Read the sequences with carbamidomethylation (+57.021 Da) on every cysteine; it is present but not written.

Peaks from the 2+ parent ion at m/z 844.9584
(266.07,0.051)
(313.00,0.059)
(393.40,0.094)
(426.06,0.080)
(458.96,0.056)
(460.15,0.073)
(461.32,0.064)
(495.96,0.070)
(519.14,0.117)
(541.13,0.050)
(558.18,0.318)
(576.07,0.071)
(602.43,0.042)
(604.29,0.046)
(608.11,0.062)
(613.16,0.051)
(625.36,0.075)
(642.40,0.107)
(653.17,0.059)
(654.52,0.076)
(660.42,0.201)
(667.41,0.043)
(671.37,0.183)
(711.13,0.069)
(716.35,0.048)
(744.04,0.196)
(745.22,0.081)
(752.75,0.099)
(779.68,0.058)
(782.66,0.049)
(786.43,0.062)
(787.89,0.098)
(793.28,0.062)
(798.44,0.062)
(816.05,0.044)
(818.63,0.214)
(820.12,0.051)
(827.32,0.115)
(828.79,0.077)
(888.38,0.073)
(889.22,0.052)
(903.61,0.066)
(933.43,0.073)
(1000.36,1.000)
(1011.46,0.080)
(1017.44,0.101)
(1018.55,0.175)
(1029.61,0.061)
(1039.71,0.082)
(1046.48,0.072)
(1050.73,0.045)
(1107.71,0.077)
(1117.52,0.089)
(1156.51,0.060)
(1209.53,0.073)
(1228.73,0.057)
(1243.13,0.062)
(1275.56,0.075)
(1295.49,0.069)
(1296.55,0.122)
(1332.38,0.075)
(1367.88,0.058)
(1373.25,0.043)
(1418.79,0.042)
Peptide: ISIFEVPDQPGIAFR (almost certain)
Monoisotopic mass: 1687.8934 Da
Precursor mass error: +5.3 ppm
Share of listed intensity explained: 34%
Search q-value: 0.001
Observed mass: 1687.902 Da
Order not shown by the fragments: I1-F4, E5-V6, D8-Q9, P10-I12, F14-R15
Assignments: {"y3+": 393.40, "y6-H2O+": 642.40, "y6+": 660.42, "b6-H2O+": 671.37, "b7+": 786.43, "y8+": 903.61, "y9+": 1000.36, "b9-H2O+": 1011.46, "b9+": 1029.61, "y11+": 1228.73, "b12+": 1296.55, "b13+": 1367.88}

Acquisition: Species listed for the study: Acetobacterium wieringae and Anaerotignum neopropionicum DSM 3847. Proteins were cut into peptides with trypsin. Instrument = LTQ Orbitrap; fragmentation = CID. MS2 resolution: low (0.5 m/z tolerance).